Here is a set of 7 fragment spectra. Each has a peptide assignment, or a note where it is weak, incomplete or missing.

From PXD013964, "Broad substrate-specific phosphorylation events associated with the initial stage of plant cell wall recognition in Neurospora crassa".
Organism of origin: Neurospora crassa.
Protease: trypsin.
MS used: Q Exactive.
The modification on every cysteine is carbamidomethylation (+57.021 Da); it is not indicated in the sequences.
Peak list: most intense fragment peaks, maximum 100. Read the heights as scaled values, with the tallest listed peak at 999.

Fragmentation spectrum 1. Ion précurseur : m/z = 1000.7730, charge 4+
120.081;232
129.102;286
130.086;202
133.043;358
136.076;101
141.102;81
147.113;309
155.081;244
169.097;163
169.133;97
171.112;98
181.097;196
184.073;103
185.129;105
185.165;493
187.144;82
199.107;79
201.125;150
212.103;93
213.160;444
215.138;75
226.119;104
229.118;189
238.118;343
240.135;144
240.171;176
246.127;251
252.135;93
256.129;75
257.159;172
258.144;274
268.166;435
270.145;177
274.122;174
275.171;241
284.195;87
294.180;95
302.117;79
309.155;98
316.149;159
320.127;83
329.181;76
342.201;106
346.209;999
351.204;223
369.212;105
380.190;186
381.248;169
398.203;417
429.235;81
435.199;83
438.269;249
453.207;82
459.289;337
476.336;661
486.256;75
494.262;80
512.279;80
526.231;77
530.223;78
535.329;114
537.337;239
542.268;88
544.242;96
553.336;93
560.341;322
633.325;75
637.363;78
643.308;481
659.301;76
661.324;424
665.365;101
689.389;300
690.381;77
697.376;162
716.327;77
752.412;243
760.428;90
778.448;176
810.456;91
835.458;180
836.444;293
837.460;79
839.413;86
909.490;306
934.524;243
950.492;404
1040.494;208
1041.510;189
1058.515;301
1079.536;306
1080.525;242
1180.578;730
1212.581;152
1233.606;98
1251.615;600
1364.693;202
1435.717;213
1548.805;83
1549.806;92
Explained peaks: 346.209 -> y3 | 1180.578 -> y10 | 1251.615 -> y11 | 185.165 -> a2 | 643.308 -> b6-H2O | 213.160 -> b2 | 268.166 -> int(PGL) | 661.324 -> b6 | 398.203 -> int(PATQ) | 950.492 -> y8 | 133.043 -> C(cam) immonium | 238.118 -> int(GPT-H2O) | 459.289 -> y4 | 560.341 -> y5 | 147.113 -> y1 | 1079.536 -> y9 | 1058.515 -> b10 | 689.389 -> y6 | 836.444 -> y7 | 129.102 -> y1-H2O | 258.144 -> y2-NH3 | 246.127 -> int(CL-CO) | 438.269 -> int(PGLLG) | 155.081 -> int(PG) | 275.171 -> y2 | 537.337 -> int(PGLLGV) | 120.081 -> F immonium | 1435.717 -> y13 | 1040.494 -> b10-H2O | 130.086 -> y1-NH3 | 1364.693 -> y12 | 181.097 -> int(TP-H2O) | 1041.510 -> b10-NH3 | 229.118 -> int(VE) | 270.145 -> int(TPA) | 274.122 -> int(CL) | 257.159 -> y2-H2O | 381.248 -> int(PGLL) | 169.097 -> int(PA) | 316.149 -> int(VES) | 1212.581 -> b12 | 342.201 -> b3 | 185.129 -> int(LA) | 369.212 -> int(GPTI) | 226.119 -> int(QP) | 1233.606 -> y11-H2O | 171.112 -> int(GL) | 252.135 -> int(TPA-H2O) | 1549.806 -> y14 13C | 542.268 -> b5-H2O | 284.195 -> int(GLL) | 320.127 -> int(SMT) | 1548.805 -> y14 | 187.144 -> int(TI-CO) | 429.235 -> b4 | 141.102 -> int(PA-CO) | 199.107 -> int(TP) | 302.117 -> int(SMT-H2O) | 329.181 -> y3-NH3 | 215.138 -> int(TI) | 256.129 -> int(GPT) | 633.325 -> a6
Candidate peptides:
  IVESMTPATQPGLLGVCLSGAGPTILALATENFETIAQK picked at isotope +1, 99%

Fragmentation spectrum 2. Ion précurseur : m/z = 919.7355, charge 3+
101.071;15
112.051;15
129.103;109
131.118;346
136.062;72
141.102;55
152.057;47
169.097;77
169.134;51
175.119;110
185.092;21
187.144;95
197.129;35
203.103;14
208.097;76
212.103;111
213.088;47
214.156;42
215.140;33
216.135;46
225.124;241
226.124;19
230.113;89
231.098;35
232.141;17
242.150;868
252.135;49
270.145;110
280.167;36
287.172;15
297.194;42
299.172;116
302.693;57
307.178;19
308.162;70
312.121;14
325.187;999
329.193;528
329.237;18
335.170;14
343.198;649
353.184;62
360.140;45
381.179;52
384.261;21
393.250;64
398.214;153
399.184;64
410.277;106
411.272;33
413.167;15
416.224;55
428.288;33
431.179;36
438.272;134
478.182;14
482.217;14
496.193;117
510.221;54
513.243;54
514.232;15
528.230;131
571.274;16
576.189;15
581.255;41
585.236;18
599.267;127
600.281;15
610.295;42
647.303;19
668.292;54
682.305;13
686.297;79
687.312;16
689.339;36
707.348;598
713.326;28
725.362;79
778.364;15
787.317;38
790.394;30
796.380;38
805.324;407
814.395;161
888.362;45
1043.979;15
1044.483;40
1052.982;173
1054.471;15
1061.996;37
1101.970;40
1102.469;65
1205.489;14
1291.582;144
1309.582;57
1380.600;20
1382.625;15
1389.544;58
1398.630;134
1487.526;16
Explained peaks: 325.187 -> b3-H2O | 242.150 -> b2 | 343.198 -> b3 | 707.348 -> y7-H3PO4 | 329.193 -> y3 | 805.324 -> y7 | 225.124 -> b2-NH3 | 398.214 -> y4-H3PO4 | 438.272 -> b4-H2O | 528.230 -> int(PATEE) | 599.267 -> int(PATEEA) | 496.193 -> y4 | 212.103 -> int(QT-H2O) | 270.145 -> int(PAT) | 175.119 -> y1 | 187.144 -> int(TI-CO) | 230.113 -> int(QT) | 169.097 -> int(PA) | 1102.469 -> y21-H3PO4(2+) 13C | 1389.544 -> y13-H3PO4 | 141.102 -> int(PA-CO) | 513.243 -> y5-H3PO4 | 252.135 -> int(PAT-H2O) | 213.088 -> int(PD) | 216.135 -> int(SK) | 888.362 -> y8-H3PO4 | 360.140 -> int(TEE) | 214.156 -> a2 | 610.295 -> y6-H3PO4 | 1101.970 -> y21-H3PO4(2+) | 787.317 -> y7-H2O | 431.179 -> int(ATEE) | 197.129 -> int(TI-H2O) | 231.098 -> int(TE) | 215.140 -> int(TI) | 185.092 -> int(PS) | 232.141 -> y2 | 1487.526 -> y13 | 287.172 -> int(ASK) | 101.071 -> Q immonium | 478.182 -> y4-H2O | 203.103 -> int(TE-CO)
Candidate peptides:
  LQTIPATEEASKPSGMET[+79.9663]PPDS[+79.9663]PGR picked at isotope +1, 95%

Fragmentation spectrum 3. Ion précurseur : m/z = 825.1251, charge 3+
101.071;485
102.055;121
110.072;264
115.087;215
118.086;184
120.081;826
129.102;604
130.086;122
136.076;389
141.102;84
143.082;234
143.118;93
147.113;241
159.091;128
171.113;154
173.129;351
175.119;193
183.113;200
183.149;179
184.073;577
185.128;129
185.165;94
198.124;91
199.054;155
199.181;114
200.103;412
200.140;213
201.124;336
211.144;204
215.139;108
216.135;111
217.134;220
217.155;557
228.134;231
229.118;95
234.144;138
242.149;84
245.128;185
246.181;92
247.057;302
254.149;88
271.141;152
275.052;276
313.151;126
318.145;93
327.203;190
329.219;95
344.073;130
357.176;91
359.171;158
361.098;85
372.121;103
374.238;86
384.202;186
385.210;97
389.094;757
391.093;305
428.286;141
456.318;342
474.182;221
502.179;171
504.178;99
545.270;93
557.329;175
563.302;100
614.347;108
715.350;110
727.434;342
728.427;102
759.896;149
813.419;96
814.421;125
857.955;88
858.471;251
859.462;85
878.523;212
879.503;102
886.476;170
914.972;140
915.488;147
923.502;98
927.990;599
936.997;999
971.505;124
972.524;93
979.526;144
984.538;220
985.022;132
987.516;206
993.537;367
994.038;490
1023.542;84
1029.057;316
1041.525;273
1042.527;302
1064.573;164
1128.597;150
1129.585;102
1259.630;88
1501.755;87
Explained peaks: 936.997 -> b17(2+) | 120.081 -> F immonium | 927.990 -> b17-H2O(2+) | 217.155 -> y2 | 994.038 -> b18(2+) 13C | 101.071 -> Q immonium | 993.537 -> b18(2+) | 727.434 -> b7 | 1029.057 -> b19(2+) | 858.471 -> b8 | 984.538 -> b18-H2O(2+) | 987.516 -> b9 | 327.203 -> y3-H2O | 118.086 -> y1 | 557.329 -> b5 | 886.476 -> b16(2+) | 1064.573 -> b20(2+) | 271.141 -> int(AAQ) | 1128.597 -> b21(2+) | 759.896 -> b13(2+) | 428.286 -> b4 | 985.022 -> b18-NH3(2+) | 102.055 -> E immonium | 216.135 -> b2 | 614.347 -> b6 | 329.219 -> b3 | 198.124 -> b2-H2O | 857.955 -> b15(2+) | 254.149 -> int(PVG) | 1501.755 -> b13-NH3
Candidate peptides:
  KSIVEGIMEFVERPVGTIAAQVV picked at isotope +1, 99%

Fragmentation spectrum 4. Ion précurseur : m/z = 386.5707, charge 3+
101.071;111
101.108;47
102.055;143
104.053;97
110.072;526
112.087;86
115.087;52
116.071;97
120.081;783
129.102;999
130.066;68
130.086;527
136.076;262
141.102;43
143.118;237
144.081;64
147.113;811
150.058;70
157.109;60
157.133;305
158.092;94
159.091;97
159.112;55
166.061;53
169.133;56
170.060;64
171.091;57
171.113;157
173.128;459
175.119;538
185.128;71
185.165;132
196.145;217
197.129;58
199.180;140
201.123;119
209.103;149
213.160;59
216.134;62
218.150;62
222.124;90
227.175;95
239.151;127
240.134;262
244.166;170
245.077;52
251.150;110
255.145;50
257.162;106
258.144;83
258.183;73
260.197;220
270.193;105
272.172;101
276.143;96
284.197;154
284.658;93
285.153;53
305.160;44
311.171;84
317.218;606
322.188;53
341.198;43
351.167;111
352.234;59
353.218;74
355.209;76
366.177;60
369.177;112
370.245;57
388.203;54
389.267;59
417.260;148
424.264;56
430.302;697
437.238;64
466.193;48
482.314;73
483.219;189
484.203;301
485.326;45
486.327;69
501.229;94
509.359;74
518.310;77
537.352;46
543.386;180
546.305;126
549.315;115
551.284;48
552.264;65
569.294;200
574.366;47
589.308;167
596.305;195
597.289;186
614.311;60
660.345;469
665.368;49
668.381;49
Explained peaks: 129.102 -> y1-H2O | 147.113 -> y1 | 120.081 -> b2-H2O(2+) | 430.302 -> y4 | 317.218 -> y3 | 130.086 -> y1-NH3 | 484.203 -> b4-NH3 | 240.134 -> b2-NH3 | 260.197 -> y2 | 596.305 -> b5-H2O | 483.219 -> b4-H2O | 597.289 -> b5-NH3 | 543.386 -> y5 | 284.197 -> int(LLG) | 102.055 -> E immonium | 239.151 -> b2-H2O | 369.177 -> b3-NH3 | 101.071 -> a1 | 257.162 -> b2 | 501.229 -> b4 | 614.311 -> b5 | 159.112 -> y3(2+) | 101.108 -> K immonium
Candidate peptides:
  QKEDILLGLK picked at isotope +1, 99%

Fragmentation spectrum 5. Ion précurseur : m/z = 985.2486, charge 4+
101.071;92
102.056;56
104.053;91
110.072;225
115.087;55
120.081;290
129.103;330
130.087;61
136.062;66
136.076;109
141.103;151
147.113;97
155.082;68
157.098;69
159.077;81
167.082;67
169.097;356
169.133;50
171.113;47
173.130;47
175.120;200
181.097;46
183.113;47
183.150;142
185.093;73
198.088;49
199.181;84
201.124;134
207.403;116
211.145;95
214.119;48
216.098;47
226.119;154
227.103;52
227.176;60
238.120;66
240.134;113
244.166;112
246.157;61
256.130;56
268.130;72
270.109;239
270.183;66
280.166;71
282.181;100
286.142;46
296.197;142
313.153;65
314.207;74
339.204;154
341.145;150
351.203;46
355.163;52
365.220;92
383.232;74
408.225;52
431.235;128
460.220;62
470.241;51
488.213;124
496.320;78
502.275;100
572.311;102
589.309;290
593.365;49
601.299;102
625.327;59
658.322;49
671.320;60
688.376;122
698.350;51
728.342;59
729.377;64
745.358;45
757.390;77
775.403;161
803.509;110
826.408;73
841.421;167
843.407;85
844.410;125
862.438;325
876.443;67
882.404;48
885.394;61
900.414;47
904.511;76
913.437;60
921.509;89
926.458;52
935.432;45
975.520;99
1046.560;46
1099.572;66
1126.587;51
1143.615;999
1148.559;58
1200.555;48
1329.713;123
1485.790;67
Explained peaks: 1143.615 -> y12 | 862.438 -> y9 | 589.309 -> y6 | 120.081 -> F immonium | 270.109 -> int(PGD) | 175.120 -> y1 | 775.403 -> y8 | 341.145 -> int(PGDA) | 296.197 -> b3-H2O | 201.124 -> b2 | 431.235 -> y4 | 488.213 -> int(PGDAF) | 1329.713 -> y14 | 688.376 -> y7 | 803.509 -> b8-H3PO4 | 601.299 -> int(PGDAFL) | 572.311 -> y12(2+) | 502.275 -> y5 | 282.181 -> int(PAI) | 975.520 -> y10 | 101.071 -> Q immonium | 104.053 -> M immonium | 496.320 -> b5-H3PO4 | 757.390 -> y8-H2O | 383.232 -> int(VSVP) | 314.207 -> b3 | 1485.790 -> y16 | 238.120 -> int(ASP-H2O) | 270.183 -> int(LGV) | 313.153 -> int(ASPG) | 246.157 -> y2 | 256.130 -> int(ASP) | 1126.587 -> y12-NH3 | 198.088 -> int(SAG-H2O) | 593.365 -> b6-H3PO4 | 183.113 -> b2-H2O | 216.098 -> int(SAG) | 173.130 -> a2 | 286.142 -> int(DGL) | 1046.560 -> y11
Candidate peptides:
  LSILS[+79.9663]PPLTTSMDGLSASPGDAFLGVSVPAISSVSAGQAR picked at isotope +1, 60%
  LSILSPPLTTSMDGLSAS[+79.9663]PGDAFLGVSVPAISSVSAGQAR picked at isotope +1, 15%
  LSILSPPLTTS[+79.9663]MDGLSASPGDAFLGVSVPAISSVSAGQAR picked at isotope +1, 5%
Too few site-determining ions to place the modification firmly.

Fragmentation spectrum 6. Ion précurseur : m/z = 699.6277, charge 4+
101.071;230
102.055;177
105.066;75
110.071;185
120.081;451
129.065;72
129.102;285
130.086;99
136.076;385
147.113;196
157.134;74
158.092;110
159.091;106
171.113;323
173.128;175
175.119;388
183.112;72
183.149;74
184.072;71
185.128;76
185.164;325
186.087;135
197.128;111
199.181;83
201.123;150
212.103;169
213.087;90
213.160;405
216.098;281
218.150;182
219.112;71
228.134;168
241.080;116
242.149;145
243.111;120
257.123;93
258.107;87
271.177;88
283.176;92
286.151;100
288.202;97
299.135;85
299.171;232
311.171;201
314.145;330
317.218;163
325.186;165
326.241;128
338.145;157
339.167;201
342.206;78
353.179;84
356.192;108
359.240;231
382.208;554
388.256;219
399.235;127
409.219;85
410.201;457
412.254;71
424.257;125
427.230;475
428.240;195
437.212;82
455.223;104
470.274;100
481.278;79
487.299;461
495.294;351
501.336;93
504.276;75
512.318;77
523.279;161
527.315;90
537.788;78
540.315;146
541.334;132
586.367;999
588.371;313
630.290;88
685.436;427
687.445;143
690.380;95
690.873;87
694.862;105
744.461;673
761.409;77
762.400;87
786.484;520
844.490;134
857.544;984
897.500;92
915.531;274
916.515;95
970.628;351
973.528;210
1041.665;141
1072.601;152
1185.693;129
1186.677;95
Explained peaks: 586.367 -> y5 | 786.484 -> y7 | 427.230 -> a6 | 487.299 -> y4 | 685.436 -> y6 | 175.119 -> y1 | 136.076 -> Y immonium | 915.531 -> y8 | 299.171 -> int(QLG) | 359.240 -> y3 | 101.071 -> Q immonium | 311.171 -> int(PGGV) | 110.071 -> H immonium | 102.055 -> E immonium | 212.103 -> int(GPG) | 338.145 -> b5-H2O | 158.092 -> y1-NH3 | 694.862 -> b15(2+) | 455.223 -> b6 | 470.274 -> y4-NH3 | 288.202 -> y2 | 271.177 -> y2-NH3 | 299.135 -> b4 | 437.212 -> b6-H2O | 412.254 -> int(VQAL)
Candidate peptides:
  SGPGGVQTIVGHQLGYISQETVVQALR picked at isotope +1, 85%

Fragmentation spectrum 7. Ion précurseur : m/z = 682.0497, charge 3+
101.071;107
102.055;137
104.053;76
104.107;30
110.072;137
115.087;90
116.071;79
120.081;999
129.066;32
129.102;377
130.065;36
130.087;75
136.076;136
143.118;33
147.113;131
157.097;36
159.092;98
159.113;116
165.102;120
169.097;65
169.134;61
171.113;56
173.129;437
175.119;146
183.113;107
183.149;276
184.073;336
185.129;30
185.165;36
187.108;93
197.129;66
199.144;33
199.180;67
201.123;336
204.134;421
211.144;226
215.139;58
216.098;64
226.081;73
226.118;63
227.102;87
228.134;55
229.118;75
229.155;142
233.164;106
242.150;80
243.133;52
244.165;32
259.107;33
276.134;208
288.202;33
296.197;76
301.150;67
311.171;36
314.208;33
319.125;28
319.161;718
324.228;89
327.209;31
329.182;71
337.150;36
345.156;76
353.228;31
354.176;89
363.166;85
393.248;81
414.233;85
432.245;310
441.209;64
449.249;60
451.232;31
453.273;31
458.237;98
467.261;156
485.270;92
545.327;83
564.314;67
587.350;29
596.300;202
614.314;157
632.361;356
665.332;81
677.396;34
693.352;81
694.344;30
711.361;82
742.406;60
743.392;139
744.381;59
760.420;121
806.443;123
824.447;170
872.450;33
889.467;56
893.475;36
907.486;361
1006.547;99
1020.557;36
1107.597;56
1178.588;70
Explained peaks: 120.081 -> F immonium | 319.161 -> y3 | 173.129 -> int(LS-CO) | 204.134 -> y2 | 129.102 -> y1-H2O | 907.486 -> y8 | 632.361 -> y6 | 201.123 -> int(LS) | 432.245 -> y4 | 183.149 -> int(PI-CO) | 211.144 -> int(PI) | 276.134 -> int(FQ) | 596.300 -> b5-H2O | 824.447 -> b7 | 614.314 -> b5 | 467.261 -> b4-H2O | 743.392 -> y7-NH3 | 102.055 -> a1 | 147.113 -> y1 | 806.443 -> b7-H2O | 760.420 -> y7 | 183.113 -> int(LS-H2O) | 101.071 -> Q immonium | 1006.547 -> b9-H2O | 187.108 -> y2-NH3 | 485.270 -> b4 | 324.228 -> int(PIL) | 354.176 -> b3-H2O | 227.102 -> int(EP) | 363.166 -> int(FQS) | 414.233 -> y4-H2O | 545.327 -> y5 | 711.361 -> b6 | 693.352 -> b6-H2O | 296.197 -> int(ILS-H2O) | 345.156 -> int(FQS-H2O) | 130.087 -> y1-NH3 | 229.118 -> int(LN[+0.9840]) | 226.081 -> b2-H2O | 329.182 -> int(QSL) | 301.150 -> y3-H2O | 216.098 -> a2 | 742.406 -> y7-H2O | 215.139 -> int(LE-CO) | 889.467 -> y8-H2O | 1107.597 -> y10 | 243.133 -> int(LE) | 311.171 -> int(QSL-H2O) | 314.208 -> int(ILS) | 453.273 -> int(LEPI) | 694.344 -> b6-NH3
Candidate peptides:
  ENKLEPILSIFQSLLN[+0.9840]GK, 99%
Precursor mass error: +1.0 ppm